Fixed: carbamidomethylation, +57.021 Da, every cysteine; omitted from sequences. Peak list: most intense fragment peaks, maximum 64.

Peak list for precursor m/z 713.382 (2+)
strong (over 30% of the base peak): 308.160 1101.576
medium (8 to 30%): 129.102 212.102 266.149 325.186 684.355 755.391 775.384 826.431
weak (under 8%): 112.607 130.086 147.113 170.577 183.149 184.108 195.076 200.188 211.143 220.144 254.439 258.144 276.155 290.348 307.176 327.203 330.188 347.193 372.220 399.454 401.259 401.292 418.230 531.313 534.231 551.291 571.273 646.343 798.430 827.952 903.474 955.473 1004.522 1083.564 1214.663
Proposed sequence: NPLPTKEDIAAEK, 99%
Formula: C62H104N16O22
Bonds covered: 11 of 12
Protein's organism: Schistosoma mansoni
Order taken from the database: N1-P2
Fragment assignments:
y(1)-H2O: 129.102
y(1)-NH3: 130.086
y(1): 147.113
PL-CO internal: 183.149
a(2): 184.108
b(2)-NH3: 195.076
PL internal: 211.143
b(2): 212.102
y(2)-H2O: 258.144
y(2): 276.155
b(3)-H2O: 307.176
b(3)-NH3: 308.160
b(3): 325.186
PTK internal: 327.203
y(3): 347.193
y(4): 418.230
y(5): 531.313
y(10)^2: 551.291
PTKED internal: 571.273
y(6): 646.343
PTKEDI internal: 684.355
y(7): 775.384
y(8): 903.474
y(9): 1004.522
y(10)-H2O: 1083.564
y(10): 1101.576
y(11): 1214.663

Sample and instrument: The analysed material came from Schistosoma mansoni. The sample: material: esophageal fragment of adult worm; time: adult, 45 days after mouse infection. Enzyme: trypsin. The data come from Q Exactive HF.